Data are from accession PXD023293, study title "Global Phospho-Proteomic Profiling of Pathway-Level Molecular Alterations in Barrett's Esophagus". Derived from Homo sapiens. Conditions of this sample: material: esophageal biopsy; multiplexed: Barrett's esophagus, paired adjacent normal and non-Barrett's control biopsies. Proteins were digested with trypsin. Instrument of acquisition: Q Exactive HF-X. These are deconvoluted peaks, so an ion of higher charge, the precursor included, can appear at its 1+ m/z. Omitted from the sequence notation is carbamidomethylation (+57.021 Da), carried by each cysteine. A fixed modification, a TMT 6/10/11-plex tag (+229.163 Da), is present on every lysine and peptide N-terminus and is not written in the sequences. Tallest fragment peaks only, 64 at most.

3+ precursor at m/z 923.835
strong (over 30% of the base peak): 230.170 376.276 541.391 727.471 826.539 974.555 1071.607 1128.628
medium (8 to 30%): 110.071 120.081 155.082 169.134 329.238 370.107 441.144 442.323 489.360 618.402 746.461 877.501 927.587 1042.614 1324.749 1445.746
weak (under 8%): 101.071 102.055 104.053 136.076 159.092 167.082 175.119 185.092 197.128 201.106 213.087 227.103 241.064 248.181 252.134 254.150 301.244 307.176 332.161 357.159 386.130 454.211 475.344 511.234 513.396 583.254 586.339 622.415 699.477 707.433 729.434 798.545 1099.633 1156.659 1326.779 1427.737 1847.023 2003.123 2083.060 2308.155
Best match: VLVWVTDGGSSDPVGPPMQELK, probability 99%
Chemical formula: C119[13C]8H203N27[15N]2O37S
Monoisotopic mass: 2768.4824 Da
Explained intensity: 84%
Bonds covered: 18 of 21
Species: Homo sapiens
Neutral mass: 2768.483 Da
Order not shown by the fragments: S10-D12, P13-V14
Interpreted peaks: 101.071 is immonium Q, 102.055 is immonium E, 104.053 is immonium M, 155.082 is internal GP, 159.092 is immonium W, 169.134 is internal PV-CO, 185.092 is internal DP-CO, 197.128 is internal PV, 213.087 is internal DP, 230.170 is intact tag, 252.134 is internal GPP, 254.150 is internal PVG, 301.244 is a1, 329.238 is b1, 357.159 is internal PMQ, 376.276 is y1, 442.323 is b2, 454.211 is internal PPMQ, 489.360 is y2, 513.396 is a3, 541.391 is b3, 583.254 is internal PPMQE, 618.402 is y3, 699.477 is a4, 727.471 is b4, 729.434 is y4-NH3, 746.461 is y4, 798.545 is a5, 826.539 is b5, 877.501 is y5, 927.587 is b6, 974.555 is y6, 1042.614 is b7, 1071.607 is y7, 1099.633 is b8, 1128.628 is y8, 1156.659 is b9, 1324.749 is y10, 1427.737 is b12-H2O, 1445.746 is b12